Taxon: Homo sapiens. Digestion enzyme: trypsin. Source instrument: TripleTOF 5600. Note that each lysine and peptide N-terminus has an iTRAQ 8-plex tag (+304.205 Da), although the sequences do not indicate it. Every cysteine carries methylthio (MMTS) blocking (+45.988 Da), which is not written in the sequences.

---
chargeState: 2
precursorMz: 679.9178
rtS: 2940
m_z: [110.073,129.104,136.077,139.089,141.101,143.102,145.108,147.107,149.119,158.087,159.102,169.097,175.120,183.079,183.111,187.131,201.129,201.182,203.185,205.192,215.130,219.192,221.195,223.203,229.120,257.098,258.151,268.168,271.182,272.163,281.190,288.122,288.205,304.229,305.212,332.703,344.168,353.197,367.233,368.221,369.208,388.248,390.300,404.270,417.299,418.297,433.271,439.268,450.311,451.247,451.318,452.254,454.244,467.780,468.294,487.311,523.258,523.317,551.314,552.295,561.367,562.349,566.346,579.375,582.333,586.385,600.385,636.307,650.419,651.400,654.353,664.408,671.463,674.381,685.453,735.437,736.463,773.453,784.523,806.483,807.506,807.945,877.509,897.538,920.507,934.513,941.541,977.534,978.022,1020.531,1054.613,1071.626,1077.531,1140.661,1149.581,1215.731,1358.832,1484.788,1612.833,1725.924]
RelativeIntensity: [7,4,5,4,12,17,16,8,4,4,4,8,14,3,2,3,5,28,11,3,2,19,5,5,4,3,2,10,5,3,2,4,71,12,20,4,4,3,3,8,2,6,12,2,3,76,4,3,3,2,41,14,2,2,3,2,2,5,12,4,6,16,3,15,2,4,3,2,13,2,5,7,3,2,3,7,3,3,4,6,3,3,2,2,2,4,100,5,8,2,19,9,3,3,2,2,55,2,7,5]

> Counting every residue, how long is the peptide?
10 residues long.

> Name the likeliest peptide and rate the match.
1. LPAVVTADLR 0.98

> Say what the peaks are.
175.120 is y1, 288.205 is y2, 674.381 is y6, 773.453 is y7, 941.541 is y9, 418.297 is b1, 586.385 is b3, 685.453 is b4, 784.523 is b5, 1071.626 is b8, 390.300 is a1, 1358.832 is prec, 367.233 is int PAVV, 305.212 is tag ion

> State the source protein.
Electron transfer flavoprotein subunit beta (ETFB, P38117), residues 177 to 186.